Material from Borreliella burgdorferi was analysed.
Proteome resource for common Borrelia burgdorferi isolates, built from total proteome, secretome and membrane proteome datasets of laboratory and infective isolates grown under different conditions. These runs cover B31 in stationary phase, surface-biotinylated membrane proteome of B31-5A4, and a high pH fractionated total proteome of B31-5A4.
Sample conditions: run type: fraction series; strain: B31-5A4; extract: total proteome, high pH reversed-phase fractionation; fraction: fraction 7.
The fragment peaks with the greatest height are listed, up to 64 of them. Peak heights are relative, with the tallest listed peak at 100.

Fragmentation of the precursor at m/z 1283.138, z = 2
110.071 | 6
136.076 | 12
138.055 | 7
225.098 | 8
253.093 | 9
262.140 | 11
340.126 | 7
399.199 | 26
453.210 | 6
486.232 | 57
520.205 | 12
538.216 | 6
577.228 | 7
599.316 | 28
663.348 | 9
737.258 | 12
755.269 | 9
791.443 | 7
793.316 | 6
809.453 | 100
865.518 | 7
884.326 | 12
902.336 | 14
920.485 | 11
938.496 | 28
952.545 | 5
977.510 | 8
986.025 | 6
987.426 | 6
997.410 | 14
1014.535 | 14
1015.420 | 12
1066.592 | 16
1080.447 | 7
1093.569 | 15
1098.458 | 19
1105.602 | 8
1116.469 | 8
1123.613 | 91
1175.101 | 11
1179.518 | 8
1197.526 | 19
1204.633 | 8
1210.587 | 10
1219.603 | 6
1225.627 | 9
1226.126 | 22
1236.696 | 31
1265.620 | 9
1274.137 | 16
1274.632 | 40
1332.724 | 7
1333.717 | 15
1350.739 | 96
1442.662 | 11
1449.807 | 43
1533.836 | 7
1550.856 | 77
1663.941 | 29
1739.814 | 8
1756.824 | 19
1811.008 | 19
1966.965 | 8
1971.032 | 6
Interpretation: N[Deamidated]TYGTGC[Carbamidomethyl]FLTVNIGKEPIISHDK
How sure: high
Modified residues: deamidation on N1 and carbamidomethylation on C7
Chemical formula: C113H177N29O37S
Calculated monoisotopic mass: 2564.2581 Da
Matched intensity: 93%
Cleavages seen: 19 of 22
Precursor neutral mass: 2564.261 Da
Order not shown by the fragments: G4-T5, P17-I18, D22-K23
Interpreted peaks:
809.453: y(7)
1350.739: y(12)
1123.613: y(10)
1550.856: y(14)
486.232: y(4)
1449.807: y(13)
1274.632: precursor-17^2+
1236.696: y(11)
1663.941: y(15)
599.316: y(5)
938.496: y(8)
399.199: y(3)
1226.126: y(22)^2+ 13C
1756.824: b(16)
1811.008: y(16)
1098.458: b(10)-18
1197.526: b(11)-18
1066.592: y(9)
1274.137: precursor-18^2+
1093.569: y(20)^2+
1333.717: y(12)-17
902.336: b(8)
1014.535: y(18)^2+
997.410: b(9)-18
884.326: b(8)-18
1015.420: b(9)
520.205: b(5)-18
737.258: b(7)-18
136.076: Imm-Y
920.485: y(8)-18
1175.101: y(21)^2+
1442.662: b(13)
262.140: y(2)
253.093: int. HD
755.269: b(7)
1225.627: y(22)^2+
663.348: int. PIISHD
1116.469: b(10)
225.098: int. SH
1966.965: b(18)
1105.602: y(10)-18
977.510: y(17)-17^2+
340.126: int. SHD
1332.724: y(12)-18
1533.836: y(14)-17
577.228: b(6)-18
791.443: y(7)-18
986.025: y(17)^2+
987.426: a(9)
538.216: b(5)
1971.032: y(17)
110.071: Imm-H
453.210: int. ISHD